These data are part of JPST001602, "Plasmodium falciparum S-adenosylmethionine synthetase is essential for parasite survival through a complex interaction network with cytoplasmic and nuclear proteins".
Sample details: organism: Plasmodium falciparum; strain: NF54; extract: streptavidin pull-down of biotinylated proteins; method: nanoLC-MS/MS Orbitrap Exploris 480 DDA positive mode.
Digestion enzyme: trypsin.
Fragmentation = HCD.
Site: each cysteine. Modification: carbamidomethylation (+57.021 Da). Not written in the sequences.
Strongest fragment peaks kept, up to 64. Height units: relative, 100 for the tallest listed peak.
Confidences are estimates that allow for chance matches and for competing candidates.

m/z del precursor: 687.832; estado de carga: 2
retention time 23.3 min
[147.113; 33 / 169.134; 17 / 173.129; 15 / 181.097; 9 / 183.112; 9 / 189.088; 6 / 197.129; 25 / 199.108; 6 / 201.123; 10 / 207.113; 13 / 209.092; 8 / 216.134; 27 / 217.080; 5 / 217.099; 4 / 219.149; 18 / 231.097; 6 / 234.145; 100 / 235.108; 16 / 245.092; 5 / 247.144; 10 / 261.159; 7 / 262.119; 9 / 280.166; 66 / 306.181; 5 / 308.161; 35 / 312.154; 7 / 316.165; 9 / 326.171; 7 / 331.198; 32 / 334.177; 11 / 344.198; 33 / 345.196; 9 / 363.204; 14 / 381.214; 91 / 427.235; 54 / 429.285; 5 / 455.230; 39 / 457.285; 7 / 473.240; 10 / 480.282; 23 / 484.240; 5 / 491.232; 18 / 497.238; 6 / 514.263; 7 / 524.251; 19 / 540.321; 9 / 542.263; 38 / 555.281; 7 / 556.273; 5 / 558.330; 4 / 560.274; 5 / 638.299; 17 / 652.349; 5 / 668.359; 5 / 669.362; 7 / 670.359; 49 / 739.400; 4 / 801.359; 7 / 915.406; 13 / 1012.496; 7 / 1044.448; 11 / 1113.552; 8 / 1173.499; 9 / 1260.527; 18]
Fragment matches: y1+ at 147.11, y2+ at 234.15, y4+ at 484.24, y5+ at 555.28, y6+ at 668.36, y7+ at 739.40, y10+ at 1012.50, y11+ at 1113.55, b2+ at 262.12, y2-H2O+ at 216.13, y6-NH3++ at 326.17, b2-NH3+ at 245.09
First choice: FNTN[Deamidated]GTALASYSK
Certainty: 0.95
PTMs: deamidation on N4 | Molecular formula: C60H91N15O22 | Monoisotopic mass: 1373.6463 Da | Backbone bonds with an ion: 8 of 12 | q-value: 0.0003 | Order not fixed by the main ion series: F1-N2, N4-T6, S10-Y11